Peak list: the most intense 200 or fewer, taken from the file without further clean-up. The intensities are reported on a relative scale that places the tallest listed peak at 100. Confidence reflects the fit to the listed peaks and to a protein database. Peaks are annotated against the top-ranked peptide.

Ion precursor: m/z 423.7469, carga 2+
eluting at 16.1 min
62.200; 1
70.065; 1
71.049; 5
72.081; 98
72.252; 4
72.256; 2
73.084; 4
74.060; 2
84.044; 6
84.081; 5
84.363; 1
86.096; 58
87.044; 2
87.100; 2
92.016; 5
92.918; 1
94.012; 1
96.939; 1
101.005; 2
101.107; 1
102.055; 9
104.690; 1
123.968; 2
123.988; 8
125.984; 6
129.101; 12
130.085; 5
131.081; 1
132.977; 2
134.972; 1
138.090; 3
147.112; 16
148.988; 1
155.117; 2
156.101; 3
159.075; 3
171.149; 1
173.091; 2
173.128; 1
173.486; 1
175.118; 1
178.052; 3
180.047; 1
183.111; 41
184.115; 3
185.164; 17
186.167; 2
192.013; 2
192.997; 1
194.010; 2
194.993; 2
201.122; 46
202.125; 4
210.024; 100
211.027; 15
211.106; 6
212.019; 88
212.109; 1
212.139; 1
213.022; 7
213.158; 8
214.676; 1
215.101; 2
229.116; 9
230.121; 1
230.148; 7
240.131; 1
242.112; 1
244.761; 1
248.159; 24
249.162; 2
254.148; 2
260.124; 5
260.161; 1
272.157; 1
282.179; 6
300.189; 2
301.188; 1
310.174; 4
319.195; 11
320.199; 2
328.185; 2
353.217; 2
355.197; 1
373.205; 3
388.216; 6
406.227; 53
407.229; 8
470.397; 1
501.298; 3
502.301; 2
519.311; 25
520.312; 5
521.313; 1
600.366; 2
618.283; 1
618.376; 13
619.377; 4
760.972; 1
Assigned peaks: 147.11 (y1 +K), 248.16 (y2 +T), 319.20 (y3 +A), 406.23 (y4 +S), 519.31 (y5 +I), 260.16 (y5++), 618.38 (y6 +V), 229.12 (b2 +EV), 328.19 (b3 +V), 129.10 (y1-H2O), 130.09 (y1-NH3), 230.15 (y2-H2O), 301.19 (y3-H2O), 388.22 (y4-H2O), 501.30 (y5-H2O), 600.37 (y6-H2O), 211.11 (b2-H2O), 310.17 (b3-H2O), 102.06 (a1), 201.12 (a2), 300.19 (a3), 131.08 (int. SA-CO), 159.08 (int. SA), 173.09 (int. AT), 185.16 (int. VI-CO), 213.16 (int. VI), 242.11 (int. SAT-H2O), 254.15 (int. ISA-H2O), 260.12 (int. SAT), 272.16 (int. ISA), 373.21 (int. ISAT), 72.08 (imm(V)), 74.06 (imm(T)), 84.04 (imm(E-H2O)), 84.08 (imm(K-NH3)), 86.10 (imm(L/I)), 101.11 (imm(K)), 73.08 (imm(V) iso1), 87.10 (imm(L/I) iso1), 186.17 (int. VI-CO iso1), 202.13 (a2 iso1), 212.11 (b2-H2O iso1), 230.12 (b2 iso1), 249.16 (y2 iso1), 320.20 (y3 iso1), 407.23 (y4 iso1), 502.30 (y5-H2O iso1), 520.31 (y5 iso1), 521.31 (y5 iso2), 619.38 (y6 iso1)
Proposed peptide: EVVISATK, probability 99%
Modifications: none
Chemical formula: C37H67N9O13
Error: -7.8 ppm
Organism: Nitrospira moscoviensis
Order not fixed by the main ion series: E1-V2

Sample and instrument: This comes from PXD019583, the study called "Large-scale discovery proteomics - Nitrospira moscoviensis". Species: Nitrospira moscoviensis. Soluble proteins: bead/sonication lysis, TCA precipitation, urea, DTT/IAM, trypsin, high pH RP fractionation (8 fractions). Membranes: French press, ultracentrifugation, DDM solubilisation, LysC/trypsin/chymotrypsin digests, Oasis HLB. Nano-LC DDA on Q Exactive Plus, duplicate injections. Sample details: run type: fraction series; strain: M-1; genome: NZ_CP011801.1; material: cells; medium: NOB mineral salts medium with nitrite; setting: membrane bioreactor, steady state; extract: soluble protein fraction, high pH reversed-phase fractionated; fraction: high pH fraction 1. The protease here was trypsin.